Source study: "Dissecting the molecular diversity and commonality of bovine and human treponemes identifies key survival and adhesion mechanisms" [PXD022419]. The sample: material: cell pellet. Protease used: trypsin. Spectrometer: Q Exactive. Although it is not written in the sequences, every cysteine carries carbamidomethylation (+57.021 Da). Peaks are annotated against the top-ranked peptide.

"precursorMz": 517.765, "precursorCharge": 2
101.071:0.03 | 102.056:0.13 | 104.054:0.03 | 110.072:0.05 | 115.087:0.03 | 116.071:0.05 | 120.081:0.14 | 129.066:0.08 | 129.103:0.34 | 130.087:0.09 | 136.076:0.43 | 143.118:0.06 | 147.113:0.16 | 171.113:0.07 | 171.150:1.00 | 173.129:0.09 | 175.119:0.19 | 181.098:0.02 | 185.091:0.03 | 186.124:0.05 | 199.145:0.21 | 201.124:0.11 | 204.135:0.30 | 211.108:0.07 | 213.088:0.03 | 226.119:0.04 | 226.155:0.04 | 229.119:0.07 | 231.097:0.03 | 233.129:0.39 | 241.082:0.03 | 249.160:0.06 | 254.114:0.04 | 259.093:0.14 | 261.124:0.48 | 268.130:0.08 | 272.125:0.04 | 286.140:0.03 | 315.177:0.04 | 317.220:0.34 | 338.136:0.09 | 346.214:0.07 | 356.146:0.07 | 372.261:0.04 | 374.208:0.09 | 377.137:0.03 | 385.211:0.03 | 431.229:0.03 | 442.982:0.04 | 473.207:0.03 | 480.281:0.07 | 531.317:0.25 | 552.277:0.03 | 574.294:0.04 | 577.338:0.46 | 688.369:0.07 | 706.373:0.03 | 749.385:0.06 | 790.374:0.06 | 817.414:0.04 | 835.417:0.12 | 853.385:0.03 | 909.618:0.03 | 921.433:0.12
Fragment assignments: {"147.113": "y1", "531.317": "y5", "749.385": "y7", "921.433": "y9", "171.113": "b2", "286.140": "b3", "129.103": "y1-18", "130.087": "y1-17", "268.130": "b3-18", "143.118": "a2", "104.054": "imm. M"}
First choice: IGDSMPSSLK (good, 90%)
Calculated mass: 1033.5114 Da
Explained intensity: 17%
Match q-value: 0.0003
Probable co-eluting peptide: VVEEPYIGK [z=2] - b2 199.145, y2 204.135, y3 317.220, y4 480.281, y5 577.338, y6 706.373, y7 835.417